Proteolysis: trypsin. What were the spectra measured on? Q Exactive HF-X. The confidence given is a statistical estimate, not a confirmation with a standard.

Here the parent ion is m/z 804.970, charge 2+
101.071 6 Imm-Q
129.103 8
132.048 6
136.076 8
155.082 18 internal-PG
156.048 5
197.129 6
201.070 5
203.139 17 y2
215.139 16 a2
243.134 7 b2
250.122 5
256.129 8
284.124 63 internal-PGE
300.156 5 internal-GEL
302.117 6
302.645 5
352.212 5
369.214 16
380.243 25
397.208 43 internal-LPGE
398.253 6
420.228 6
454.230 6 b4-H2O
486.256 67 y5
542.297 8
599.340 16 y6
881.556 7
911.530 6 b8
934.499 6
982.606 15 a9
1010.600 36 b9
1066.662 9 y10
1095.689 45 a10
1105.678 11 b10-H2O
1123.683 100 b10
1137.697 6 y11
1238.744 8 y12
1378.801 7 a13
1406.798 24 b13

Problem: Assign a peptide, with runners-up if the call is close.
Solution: EIQTAVRLVLPGELA
Confidence: 0.99
Lower-ranked matches: -

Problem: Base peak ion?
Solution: The peak at m/z 1123.683 is b10: the first 10 residues (EIQTAVRLVL), charge 1+.

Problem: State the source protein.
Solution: Histone H2B.3 (At2g28720, Q9SI96), residues 120 to 134; the same sequence is also encoded elsewhere (other genes: 15).

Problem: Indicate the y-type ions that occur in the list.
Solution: y2, y5, y6, y10, y11 and y12.

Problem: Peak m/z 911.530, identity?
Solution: m/z 911.530 = b8; the first 8 residues (EIQTAVRL), charge 1+.